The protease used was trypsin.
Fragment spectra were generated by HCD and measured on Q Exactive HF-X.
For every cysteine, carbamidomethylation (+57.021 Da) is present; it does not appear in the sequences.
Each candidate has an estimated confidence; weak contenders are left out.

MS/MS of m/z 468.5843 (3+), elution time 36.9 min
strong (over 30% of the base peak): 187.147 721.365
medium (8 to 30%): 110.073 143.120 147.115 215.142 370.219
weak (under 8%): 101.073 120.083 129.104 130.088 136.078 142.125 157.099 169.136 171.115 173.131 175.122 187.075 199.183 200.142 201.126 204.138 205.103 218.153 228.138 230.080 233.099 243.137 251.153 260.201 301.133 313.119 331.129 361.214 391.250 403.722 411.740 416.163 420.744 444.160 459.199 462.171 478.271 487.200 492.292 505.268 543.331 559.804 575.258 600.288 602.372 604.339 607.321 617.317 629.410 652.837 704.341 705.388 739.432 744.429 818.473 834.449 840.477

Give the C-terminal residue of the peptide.
Lysine (K)

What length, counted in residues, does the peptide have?
13 residues long.

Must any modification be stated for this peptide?
No, nothing to report.

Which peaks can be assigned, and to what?
147.115 [y1 +K], 218.153 [y2 +A], 505.268 [y5 +TGE], 604.339 [y6 +V], 705.388 [y7 +T], 818.473 [y8 +L], 478.271 [y9^2 +H], 559.804 [y10^2 +Y], 617.317 [y11^2 +D], 652.837 [y12^2 +A], 171.115 [b2 +VA], 129.104 [y1-H2O], 130.088 [y1-NH3], 200.142 [y2-H2O], 201.126 [y2-NH3], 143.120 [a2], 416.163 [int. DYH], 487.200 [int. ADYH], 110.073 [H immonium], 136.078 [Y immonium]

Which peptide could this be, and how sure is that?
VADYHLTVTGEAK
Confidence: 0.99
Other possibilities: none